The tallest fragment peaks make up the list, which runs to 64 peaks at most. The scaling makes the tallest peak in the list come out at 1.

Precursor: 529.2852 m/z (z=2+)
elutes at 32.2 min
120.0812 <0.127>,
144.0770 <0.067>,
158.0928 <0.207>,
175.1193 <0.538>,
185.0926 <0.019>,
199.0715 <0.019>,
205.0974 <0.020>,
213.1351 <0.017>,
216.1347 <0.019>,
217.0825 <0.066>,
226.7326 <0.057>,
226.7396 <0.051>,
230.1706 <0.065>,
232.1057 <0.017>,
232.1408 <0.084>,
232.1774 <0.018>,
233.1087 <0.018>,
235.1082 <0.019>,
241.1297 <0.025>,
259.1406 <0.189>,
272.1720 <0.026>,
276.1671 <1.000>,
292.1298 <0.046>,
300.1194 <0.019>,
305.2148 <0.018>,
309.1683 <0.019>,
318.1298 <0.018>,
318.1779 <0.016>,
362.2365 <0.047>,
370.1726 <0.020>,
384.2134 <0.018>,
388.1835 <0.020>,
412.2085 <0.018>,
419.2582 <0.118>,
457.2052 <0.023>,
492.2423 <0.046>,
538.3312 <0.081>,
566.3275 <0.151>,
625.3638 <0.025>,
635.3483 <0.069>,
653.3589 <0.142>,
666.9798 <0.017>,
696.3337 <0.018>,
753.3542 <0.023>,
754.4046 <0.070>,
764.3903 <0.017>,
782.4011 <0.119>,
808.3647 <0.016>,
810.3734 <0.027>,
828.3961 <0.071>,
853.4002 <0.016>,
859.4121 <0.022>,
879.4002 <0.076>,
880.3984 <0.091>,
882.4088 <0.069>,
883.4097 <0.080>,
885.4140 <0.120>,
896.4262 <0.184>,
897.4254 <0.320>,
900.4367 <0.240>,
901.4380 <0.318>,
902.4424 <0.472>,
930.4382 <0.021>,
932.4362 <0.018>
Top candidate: (tmtpro)-GGFSETR
Match confidence: 0.99
Runners-up: -
Modified residues: a TMTpro tag on the N-terminus | Formula: C39[13C]7H73N11[15N]2O15 | Calculated mass: 1056.5525 Da | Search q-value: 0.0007 | Species: Rattus norvegicus | Measured neutral mass: 1056.556 Da
Peak annotations: 175.12 [y1]; 276.17 [y2]; 492.24 [y4]; 696.33 [y6]; 362.24 [b1]; 419.26 [b2]; 566.33 [b3]; 653.36 [b4]; 782.40 [b5]; 158.09 [y1-NH3]; 259.14 [y2-NH3]; 388.18 [y3-NH3]; 635.35 [b4-H2O]; 764.39 [b5-H2O]; 538.33 [a3]; 625.36 [a4]; 754.40 [a5]; 199.07 [int SE-H2O]; 205.10 [int GF]; 217.08 [int SE]; 235.11 [int FS]; 292.13 [int GFS]; 300.12 [int SET-H2O]; 318.13 [int SET]; 120.08 [imm F]; 305.21 [tag ion]

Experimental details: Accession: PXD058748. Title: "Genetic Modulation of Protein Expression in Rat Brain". The origin of the sample is Rattus norvegicus. The sample: material: whole brain. Protein cleavage by trypsin. Instrument: Orbitrap Fusion (fragmentation by HCD).